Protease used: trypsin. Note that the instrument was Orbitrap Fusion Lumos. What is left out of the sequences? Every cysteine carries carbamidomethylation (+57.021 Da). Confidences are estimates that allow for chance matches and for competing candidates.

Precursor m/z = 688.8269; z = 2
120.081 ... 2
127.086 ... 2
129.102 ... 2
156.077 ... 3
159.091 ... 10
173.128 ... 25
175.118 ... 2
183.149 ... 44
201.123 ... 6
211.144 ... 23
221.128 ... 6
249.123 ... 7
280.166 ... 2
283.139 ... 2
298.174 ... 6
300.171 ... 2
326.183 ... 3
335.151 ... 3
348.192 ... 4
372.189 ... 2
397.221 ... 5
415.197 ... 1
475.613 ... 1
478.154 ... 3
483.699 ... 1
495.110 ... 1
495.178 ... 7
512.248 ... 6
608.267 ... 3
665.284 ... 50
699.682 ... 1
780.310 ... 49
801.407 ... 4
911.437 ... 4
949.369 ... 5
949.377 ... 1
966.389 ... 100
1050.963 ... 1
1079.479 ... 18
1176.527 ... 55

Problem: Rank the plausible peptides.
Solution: SLPLWDGLCCR [firm, 99%]

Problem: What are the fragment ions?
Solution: 159.091 (imm W), 173.128 (a2), 175.118 (y1), 183.149 (int(LP-28)), 201.123 (b2), 211.144 (int(LP)), 280.166 (b3-18), 298.174 (b3), 300.171 (int(LW)), 335.151 (y2), 397.221 (int(PLW)), 415.197 (int(LWD)), 478.154 (y3-17), 483.699 (y7(2+)), 495.178 (y3), 512.248 (int(PLWD)), 608.267 (y4), 665.284 (y5), 780.310 (y6), 949.369 (y7-17), 966.389 (y7), 1079.479 (y8), 1176.527 (y9)

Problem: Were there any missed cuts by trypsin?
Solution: No missed cleavages.

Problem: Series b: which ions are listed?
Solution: b2 and b3.

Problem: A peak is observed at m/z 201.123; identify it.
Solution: That's b2 at m/z 201.123, in other words the first 2 residues (SL), charge 1+.